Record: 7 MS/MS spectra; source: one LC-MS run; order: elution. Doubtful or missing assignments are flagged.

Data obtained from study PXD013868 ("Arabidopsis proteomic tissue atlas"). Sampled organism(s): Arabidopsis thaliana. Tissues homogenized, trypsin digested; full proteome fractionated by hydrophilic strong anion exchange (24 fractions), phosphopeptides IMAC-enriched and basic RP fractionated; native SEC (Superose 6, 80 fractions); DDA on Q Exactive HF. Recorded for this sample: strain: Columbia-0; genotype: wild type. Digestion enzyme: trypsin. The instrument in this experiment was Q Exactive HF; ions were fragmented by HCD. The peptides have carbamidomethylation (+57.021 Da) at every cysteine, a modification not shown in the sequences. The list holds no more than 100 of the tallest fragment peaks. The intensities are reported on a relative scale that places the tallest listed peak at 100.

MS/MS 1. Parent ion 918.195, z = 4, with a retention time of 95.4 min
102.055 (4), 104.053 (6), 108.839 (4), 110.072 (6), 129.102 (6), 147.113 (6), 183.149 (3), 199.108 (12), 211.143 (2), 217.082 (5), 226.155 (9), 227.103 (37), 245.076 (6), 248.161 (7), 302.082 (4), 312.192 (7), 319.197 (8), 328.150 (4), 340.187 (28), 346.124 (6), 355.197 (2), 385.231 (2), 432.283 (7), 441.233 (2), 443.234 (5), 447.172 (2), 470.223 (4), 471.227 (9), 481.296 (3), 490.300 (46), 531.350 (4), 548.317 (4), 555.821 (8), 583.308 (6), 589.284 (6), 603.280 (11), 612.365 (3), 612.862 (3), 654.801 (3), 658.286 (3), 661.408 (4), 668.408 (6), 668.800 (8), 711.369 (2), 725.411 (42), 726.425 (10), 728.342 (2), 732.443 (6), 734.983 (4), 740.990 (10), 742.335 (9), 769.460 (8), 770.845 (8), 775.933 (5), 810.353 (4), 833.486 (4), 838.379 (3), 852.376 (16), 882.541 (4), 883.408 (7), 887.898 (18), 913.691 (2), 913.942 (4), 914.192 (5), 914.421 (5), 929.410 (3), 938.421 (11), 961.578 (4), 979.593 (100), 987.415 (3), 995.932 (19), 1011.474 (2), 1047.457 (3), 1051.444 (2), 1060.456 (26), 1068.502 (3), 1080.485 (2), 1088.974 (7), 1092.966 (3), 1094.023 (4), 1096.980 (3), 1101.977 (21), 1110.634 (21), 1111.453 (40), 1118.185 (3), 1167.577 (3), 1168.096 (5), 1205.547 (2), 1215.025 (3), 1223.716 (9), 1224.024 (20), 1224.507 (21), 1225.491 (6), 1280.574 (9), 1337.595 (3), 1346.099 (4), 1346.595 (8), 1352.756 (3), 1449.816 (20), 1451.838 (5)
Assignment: KPEDIGAGDQGHMFGYATDETPELMPLTHVLATK (confidence 90%); alternatively KPEEVGAGDQGHMFGYATDETPELMPLTHVLATK (confidence 5%)
Formula: C161H249N41O53S2
Protein match: S-adenosylmethionine synthase 3 (METK3, Q9SJL8)
Annotation, assuming the first: 102.055 = imm. E | 104.053 = imm. M | 110.072 = imm. H | 129.102 = y1-H2O | 147.113 = y1 | 183.149 = int(PL-CO) | 199.108 = int(TP) | 211.143 = int(PL) | 217.082 = int(TD) | 226.155 = b2 | 227.103 = b4-NH3(2+) | 245.076 = int(ED) | 248.161 = y2 | 312.192 = int(PLT) | 319.197 = y3 | 328.150 = int(ETP) | 340.187 = int(PEL) | 346.124 = int(TDE) | 355.197 = b3 | 385.231 = y7(2+) | 432.283 = y4 | 441.233 = int(TPEL) | 443.234 = int(MPLT) | 447.172 = int(TDET) | 470.223 = b4 | 471.227 = int(PELM) | 481.296 = y9-H2O(2+) | 490.300 = y9(2+) | 531.350 = y5 | 548.317 = int(PLTHV) | 555.821 = y10(2+) | 583.308 = b5 | 603.280 = b12(2+) | 612.365 = y11(2+) | 612.862 = y11(2+) 13C | 668.408 = y6 | 668.800 = b13(2+) | 711.369 = b7 | 725.411 = y13(2+) | 740.990 = b21(3+) | 742.335 = b14(2+) | 769.460 = y7 | 770.845 = b15(2+) | 775.933 = y14(2+) | 852.376 = b16(2+) | 882.541 = y8 | 883.408 = b9 | 887.898 = b17(2+) | 913.691 = p-H2O(4+) | 913.942 = p-NH3(4+) | 914.192 = p-NH3(4+) 13C | 929.410 = b18-H2O(2+) | 938.421 = b18(2+) | 961.578 = y9-H2O | 979.593 = y9 | 987.415 = b19-NH3(2+) | 995.932 = b19(2+) | 1011.474 = b10 | 1051.444 = b20-H2O(2+) | 1060.456 = b20(2+) | 1068.502 = b11 | 1101.977 = b21-H2O(2+) | 1110.634 = y10 | 1167.577 = y21(2+) | 1205.547 = b12 | 1215.025 = b23-H2O(2+) | 1223.716 = y11 | 1224.024 = b23(2+) | 1280.574 = b24(2+) | 1346.099 = b25(2+) | 1346.595 = b25(2+) 13C | 1352.756 = y12 | 1449.816 = y13

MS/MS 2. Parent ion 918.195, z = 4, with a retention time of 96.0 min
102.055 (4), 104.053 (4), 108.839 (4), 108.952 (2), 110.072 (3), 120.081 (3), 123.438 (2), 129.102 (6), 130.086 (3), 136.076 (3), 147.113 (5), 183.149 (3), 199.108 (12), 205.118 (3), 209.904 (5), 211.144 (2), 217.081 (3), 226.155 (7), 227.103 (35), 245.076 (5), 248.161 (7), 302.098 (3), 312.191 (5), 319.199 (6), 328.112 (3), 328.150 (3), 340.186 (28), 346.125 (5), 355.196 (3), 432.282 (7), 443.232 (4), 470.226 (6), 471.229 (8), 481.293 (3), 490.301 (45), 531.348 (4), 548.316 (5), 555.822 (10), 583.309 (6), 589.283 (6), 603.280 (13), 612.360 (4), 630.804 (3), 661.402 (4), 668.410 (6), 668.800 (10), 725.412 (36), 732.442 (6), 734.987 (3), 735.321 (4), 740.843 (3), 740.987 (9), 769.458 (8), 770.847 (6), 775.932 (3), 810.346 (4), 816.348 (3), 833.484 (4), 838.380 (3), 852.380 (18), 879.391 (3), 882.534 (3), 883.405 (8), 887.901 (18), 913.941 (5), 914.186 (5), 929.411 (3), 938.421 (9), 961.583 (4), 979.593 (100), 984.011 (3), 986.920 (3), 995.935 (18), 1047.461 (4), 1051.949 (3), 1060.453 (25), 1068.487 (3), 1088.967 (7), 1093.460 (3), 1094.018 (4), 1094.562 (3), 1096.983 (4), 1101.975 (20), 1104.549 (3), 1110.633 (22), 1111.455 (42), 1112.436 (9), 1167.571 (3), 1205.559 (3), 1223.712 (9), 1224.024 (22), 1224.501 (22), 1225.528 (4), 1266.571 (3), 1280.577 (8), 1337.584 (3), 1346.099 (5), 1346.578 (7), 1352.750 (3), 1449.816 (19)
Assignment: KPEDIGAGDQGHMFGYATDETPELMPLTHVLATK (confidence 90%); alternatively KPEEVGAGDQGHMFGYATDETPELMPLTHVLATK (confidence 5%)
Formula: C161H249N41O53S2
Protein match: S-adenosylmethionine synthase 3 (METK3, Q9SJL8)
Annotation, assuming the first: 102.055 = imm. E | 104.053 = imm. M | 110.072 = imm. H | 120.081 = imm. F | 129.102 = y1-H2O | 130.086 = y1-NH3 | 136.076 = imm. Y | 147.113 = y1 | 183.149 = int(PL-CO) | 199.108 = int(TP) | 211.144 = int(PL) | 217.081 = int(TD) | 226.155 = b2 | 227.103 = b4-NH3(2+) | 245.076 = int(ED) | 248.161 = y2 | 312.191 = int(PLT) | 319.199 = y3 | 328.112 = int(TDE-H2O) | 328.150 = int(ETP) | 340.186 = int(PEL) | 346.125 = int(TDE) | 355.196 = b3 | 432.282 = y4 | 443.232 = int(MPLT) | 470.226 = b4 | 471.229 = int(PELM) | 481.293 = y9-H2O(2+) | 490.301 = y9(2+) | 531.348 = y5 | 548.316 = int(PLTHV) | 555.822 = y10(2+) | 583.309 = b5 | 603.280 = b12(2+) | 612.360 = y11(2+) | 661.402 = int(PLTHVL) | 668.410 = y6 | 668.800 = b13(2+) | 725.412 = y13(2+) | 740.987 = b21(3+) | 769.458 = y7 | 770.847 = b15(2+) | 775.932 = y14(2+) | 816.348 = b23(3+) | 852.380 = b16(2+) | 879.391 = b17-NH3(2+) | 882.534 = y8 | 883.405 = b9 | 887.901 = b17(2+) | 913.941 = p-NH3(4+) | 914.186 = p-NH3(4+) 13C | 929.411 = b18-H2O(2+) | 938.421 = b18(2+) | 961.583 = y9-H2O | 979.593 = y9 | 984.011 = y18(2+) | 986.920 = b19-H2O(2+) | 995.935 = b19(2+) | 1051.949 = b20-NH3(2+) | 1060.453 = b20(2+) | 1068.487 = b11 | 1101.975 = b21-H2O(2+) | 1110.633 = y10 | 1167.571 = y21(2+) | 1205.559 = b12 | 1223.712 = y11 | 1224.024 = b23(2+) | 1280.577 = b24(2+) | 1337.584 = b25-NH3(2+) | 1346.099 = b25(2+) | 1352.750 = y12 | 1449.816 = y13

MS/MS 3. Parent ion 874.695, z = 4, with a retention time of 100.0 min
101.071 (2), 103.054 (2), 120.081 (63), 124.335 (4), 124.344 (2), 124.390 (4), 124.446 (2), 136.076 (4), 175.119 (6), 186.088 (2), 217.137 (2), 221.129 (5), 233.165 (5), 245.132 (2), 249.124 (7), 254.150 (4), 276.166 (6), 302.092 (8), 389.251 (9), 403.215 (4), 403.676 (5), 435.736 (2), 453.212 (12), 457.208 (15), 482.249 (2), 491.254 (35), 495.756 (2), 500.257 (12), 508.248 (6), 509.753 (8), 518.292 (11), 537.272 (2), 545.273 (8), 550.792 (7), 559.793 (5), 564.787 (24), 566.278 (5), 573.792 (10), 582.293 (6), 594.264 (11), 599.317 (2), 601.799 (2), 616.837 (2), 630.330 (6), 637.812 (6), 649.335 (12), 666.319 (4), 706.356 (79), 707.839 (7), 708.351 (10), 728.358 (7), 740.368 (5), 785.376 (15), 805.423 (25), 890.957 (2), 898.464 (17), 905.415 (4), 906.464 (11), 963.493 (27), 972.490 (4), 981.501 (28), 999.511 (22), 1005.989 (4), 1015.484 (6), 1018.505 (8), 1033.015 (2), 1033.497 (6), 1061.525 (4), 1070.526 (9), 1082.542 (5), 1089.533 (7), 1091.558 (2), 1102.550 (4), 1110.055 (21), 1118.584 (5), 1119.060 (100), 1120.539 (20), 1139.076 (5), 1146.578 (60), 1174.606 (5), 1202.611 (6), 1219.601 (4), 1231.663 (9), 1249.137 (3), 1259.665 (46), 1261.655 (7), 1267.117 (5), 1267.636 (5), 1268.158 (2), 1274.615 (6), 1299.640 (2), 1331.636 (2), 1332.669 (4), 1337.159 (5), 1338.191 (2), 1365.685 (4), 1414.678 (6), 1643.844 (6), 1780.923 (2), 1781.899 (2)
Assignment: IRAEEEGLTFIPPFDHPDVIAGQGTVGMEITR (confidence 99%)
Formula: C155H243N41O49S
Annotation: 101.071 = imm. Q | 120.081 = imm. F | 175.119 = y1 | 186.088 = int(GQ) | 221.129 = int(TF-CO) | 249.124 = int(TF) | 276.166 = y2 | 389.251 = y3 | 403.215 = y7(2+) | 457.208 = int(PPFD) | 482.249 = y9(2+) | 491.254 = b9-H2O(2+) | 500.257 = b9(2+) | 518.292 = y4 | 537.272 = y10-H2O(2+) | 564.787 = b10-H2O(2+) | 566.278 = y11-NH3(2+) | 573.792 = b10(2+) | 582.293 = b5-NH3 | 594.264 = int(PPFDH) | 599.317 = b5 | 601.799 = y12-NH3(2+) | 630.330 = b11(2+) | 649.335 = y5 | 706.356 = y6 | 728.358 = b6 | 785.376 = b7 | 805.423 = y7 | 890.957 = y17(2+) | 898.464 = b8 | 906.464 = y8 | 963.493 = y9 | 981.501 = b9-H2O | 999.511 = b9 | 1033.015 = b18(2+) | 1061.525 = y20-H2O(2+) | 1070.526 = y20(2+) | 1082.542 = b19(2+) | 1091.558 = y10 | 1110.055 = y21-H2O(2+) | 1118.584 = a10 | 1119.060 = y21(2+) | 1139.076 = b20(2+) | 1146.578 = b10 | 1174.606 = b21(2+) | 1219.601 = y12 | 1231.663 = a11 | 1249.137 = y23(2+) | 1259.665 = b11 | 1267.117 = b23(2+) | 1299.640 = y24(2+) | 1337.159 = b25-H2O(2+) | 1643.844 = y16 | 1780.923 = y17

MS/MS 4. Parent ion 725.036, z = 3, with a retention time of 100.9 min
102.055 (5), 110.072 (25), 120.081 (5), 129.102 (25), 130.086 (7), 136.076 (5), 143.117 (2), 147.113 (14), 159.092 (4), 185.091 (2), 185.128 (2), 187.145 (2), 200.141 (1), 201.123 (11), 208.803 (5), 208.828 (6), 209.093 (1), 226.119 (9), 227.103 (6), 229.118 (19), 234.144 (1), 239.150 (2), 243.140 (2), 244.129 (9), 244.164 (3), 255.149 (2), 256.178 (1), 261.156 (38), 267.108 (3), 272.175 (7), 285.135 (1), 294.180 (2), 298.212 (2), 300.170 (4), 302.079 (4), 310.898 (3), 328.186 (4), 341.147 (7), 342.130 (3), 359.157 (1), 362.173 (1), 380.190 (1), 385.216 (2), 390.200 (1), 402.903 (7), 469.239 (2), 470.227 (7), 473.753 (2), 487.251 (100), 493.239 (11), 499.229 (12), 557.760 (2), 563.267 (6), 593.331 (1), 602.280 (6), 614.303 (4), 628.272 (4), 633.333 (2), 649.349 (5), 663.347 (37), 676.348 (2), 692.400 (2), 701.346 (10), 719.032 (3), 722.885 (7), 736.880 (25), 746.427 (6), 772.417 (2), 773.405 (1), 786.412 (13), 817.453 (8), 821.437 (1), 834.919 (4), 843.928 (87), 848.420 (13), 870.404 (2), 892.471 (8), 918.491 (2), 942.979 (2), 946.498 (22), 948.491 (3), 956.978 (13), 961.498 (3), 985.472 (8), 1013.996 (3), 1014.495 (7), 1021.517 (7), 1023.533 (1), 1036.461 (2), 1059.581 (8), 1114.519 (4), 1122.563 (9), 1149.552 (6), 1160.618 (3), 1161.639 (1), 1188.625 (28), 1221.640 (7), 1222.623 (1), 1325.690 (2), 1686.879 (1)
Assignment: VREFTLAEIEHFVDPENK (confidence 99%)
Formula: C98H149N25O31
Annotation: 102.055 = imm. E | 110.072 = imm. H | 120.081 = b2-NH3(2+) | 129.102 = y1-H2O | 130.086 = y1-NH3 | 147.113 = y1 | 185.128 = int(LA) | 209.093 = int(PE-H2O) | 227.103 = int(PE) | 239.150 = b2-NH3 | 244.129 = y4(2+) | 256.178 = b2 | 261.156 = y2 | 267.108 = int(EH) | 285.135 = int(HF) | 341.147 = int(PEN) | 342.130 = int(DPE) | 362.173 = int(FVD) | 380.190 = int(IEH) | 385.216 = b3 | 390.200 = y3 | 469.239 = y4-H2O | 470.227 = y4-NH3 | 473.753 = b8(2+) | 487.251 = y4 | 493.239 = y8(2+) | 499.229 = int(HFVD) | 557.760 = y9(2+) | 602.280 = y5 | 614.303 = y10(2+) | 633.333 = b5 | 663.347 = b11(2+) | 701.346 = y6 | 719.032 = p-H2O(3+) | 736.880 = b12(2+) | 746.427 = b6 | 786.412 = b13(2+) | 817.453 = b7 | 834.919 = b14-H2O(2+) | 843.928 = b14(2+) | 848.420 = y7 | 946.498 = b8 | 956.978 = b16(2+) | 985.472 = y8 | 1013.996 = b17(2+) | 1014.495 = b17(2+) 13C | 1059.581 = b9 | 1114.519 = y9 | 1188.625 = b10 | 1325.690 = b11

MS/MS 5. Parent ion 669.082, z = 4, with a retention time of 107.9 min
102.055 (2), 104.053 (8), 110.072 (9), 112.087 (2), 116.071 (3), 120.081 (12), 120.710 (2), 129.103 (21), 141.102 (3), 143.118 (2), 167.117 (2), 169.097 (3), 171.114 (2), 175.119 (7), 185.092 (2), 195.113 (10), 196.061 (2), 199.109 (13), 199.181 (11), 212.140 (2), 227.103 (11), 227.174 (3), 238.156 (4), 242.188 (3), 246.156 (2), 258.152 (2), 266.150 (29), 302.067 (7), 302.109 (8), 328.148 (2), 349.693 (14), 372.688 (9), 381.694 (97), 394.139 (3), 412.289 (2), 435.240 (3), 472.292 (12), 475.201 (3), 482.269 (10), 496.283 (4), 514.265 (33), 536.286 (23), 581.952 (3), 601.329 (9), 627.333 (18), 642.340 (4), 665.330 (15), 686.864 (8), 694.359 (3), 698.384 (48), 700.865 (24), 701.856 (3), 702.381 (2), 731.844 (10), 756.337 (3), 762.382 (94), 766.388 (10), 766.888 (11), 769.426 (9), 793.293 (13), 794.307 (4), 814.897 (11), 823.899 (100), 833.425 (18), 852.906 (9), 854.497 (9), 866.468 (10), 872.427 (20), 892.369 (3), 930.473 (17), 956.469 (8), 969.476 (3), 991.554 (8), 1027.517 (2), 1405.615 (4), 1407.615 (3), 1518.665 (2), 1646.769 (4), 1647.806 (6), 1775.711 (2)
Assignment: KLGIDDLVHFDFMDPPAPETLM[Oxidation]R (confidence 99%)
Formula: C120H185N29O36S2
Annotation: 102.055 = imm. E | 104.053 = imm. M | 110.072 = imm. H | 112.087 = imm. R-NH3 | 120.081 = imm. F | 141.102 = b3-H2O(2+) | 143.118 = int(LG-CO) | 167.117 = int(PP-CO) | 169.097 = int(PA) | 171.114 = int(LG) | 175.119 = y1 | 195.113 = int(PP) | 199.109 = int(PE-CO) | 227.103 = int(PE) | 242.188 = b2 | 266.150 = int(PPA) | 328.148 = int(PET) | 349.693 = y6-CH4SO(2+) | 372.688 = y6-H2O(2+) | 381.694 = y6(2+) | 412.289 = b4 | 435.240 = y3 | 482.269 = y9-CH4SO(2+) | 496.283 = b9(2+) | 514.265 = y9(2+) | 536.286 = y4 | 581.952 = b15(3+) | 601.329 = y5-CH4SO | 627.333 = b11(2+) | 642.340 = b6 | 665.330 = y5 | 698.384 = y6-CH4SO | 700.865 = b12(2+) | 762.382 = y6 | 766.388 = b13(2+) | 766.888 = b13(2+) 13C | 769.426 = y7-CH4SO | 814.897 = b14-H2O(2+) | 823.899 = b14(2+) | 833.425 = y7 | 854.497 = b8 | 872.427 = b15(2+) | 930.473 = y8 | 956.469 = b17(2+) | 991.554 = b9 | 1027.517 = y9 | 1518.665 = y13-NH3

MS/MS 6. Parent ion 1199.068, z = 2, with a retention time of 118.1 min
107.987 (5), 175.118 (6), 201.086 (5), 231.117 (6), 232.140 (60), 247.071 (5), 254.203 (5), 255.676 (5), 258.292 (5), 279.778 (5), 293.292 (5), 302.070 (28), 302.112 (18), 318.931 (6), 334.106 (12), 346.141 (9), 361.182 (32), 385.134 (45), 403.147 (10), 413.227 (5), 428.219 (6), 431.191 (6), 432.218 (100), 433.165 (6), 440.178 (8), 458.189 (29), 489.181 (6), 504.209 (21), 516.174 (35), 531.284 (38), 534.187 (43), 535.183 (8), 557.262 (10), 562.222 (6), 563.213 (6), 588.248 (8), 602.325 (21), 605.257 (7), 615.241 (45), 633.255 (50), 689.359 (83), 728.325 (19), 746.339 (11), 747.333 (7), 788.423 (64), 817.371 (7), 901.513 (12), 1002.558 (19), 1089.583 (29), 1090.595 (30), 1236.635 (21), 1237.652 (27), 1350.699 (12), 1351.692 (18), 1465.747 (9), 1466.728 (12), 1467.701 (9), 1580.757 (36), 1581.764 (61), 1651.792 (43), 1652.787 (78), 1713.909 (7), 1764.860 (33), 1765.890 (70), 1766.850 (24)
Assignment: EASDMVLADDNFSTIVSAVAEGR (confidence 99%)
Formula: C100H161N27O39S
Annotation: 175.118 = y1 | 201.086 = b2 | 231.117 = int(MV) | 232.140 = y2 | 334.106 = int(SDM) | 346.141 = int(DMV) | 361.182 = y3 | 385.134 = b4-H2O | 403.147 = b4 | 432.218 = y4 | 516.174 = b5-H2O | 531.284 = y5 | 534.187 = b5 | 602.325 = y6 | 605.257 = a6 | 615.241 = b6-H2O | 633.255 = b6 | 689.359 = y7 | 728.325 = b7-H2O | 746.339 = b7 | 788.423 = y8 | 817.371 = b8 | 901.513 = y9 | 1002.558 = y10 | 1089.583 = y11 | 1090.595 = y11 13C | 1350.699 = y13 | 1351.692 = y13 13C | 1465.747 = y14 | 1580.757 = y15 | 1581.764 = y15 13C | 1651.792 = y16 | 1652.787 = y16 13C | 1764.860 = y17

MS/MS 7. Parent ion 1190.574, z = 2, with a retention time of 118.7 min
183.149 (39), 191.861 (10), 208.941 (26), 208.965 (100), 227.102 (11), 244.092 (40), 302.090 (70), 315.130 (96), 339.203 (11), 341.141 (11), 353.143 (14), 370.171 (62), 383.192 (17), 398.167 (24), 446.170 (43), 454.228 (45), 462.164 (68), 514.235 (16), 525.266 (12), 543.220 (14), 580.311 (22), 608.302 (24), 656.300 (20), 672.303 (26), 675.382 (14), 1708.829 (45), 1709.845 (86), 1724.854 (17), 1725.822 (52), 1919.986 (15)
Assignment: GADAM[Oxidation]PIPEDSTLYDLVQMGIK (confidence 50%); alternatively GADAMPIPEDSTLYDLVQM[Oxidation]GIK (confidence 10%)
Annotation, assuming the first: 244.092 = b3 | 315.130 = b4 | 398.167 = b5-CH4SO | 462.164 = b5 | 608.302 = b7-CH4SO | 672.303 = b7 | 675.382 = y6 | 1708.829 = y15 | 1709.845 = y15 13C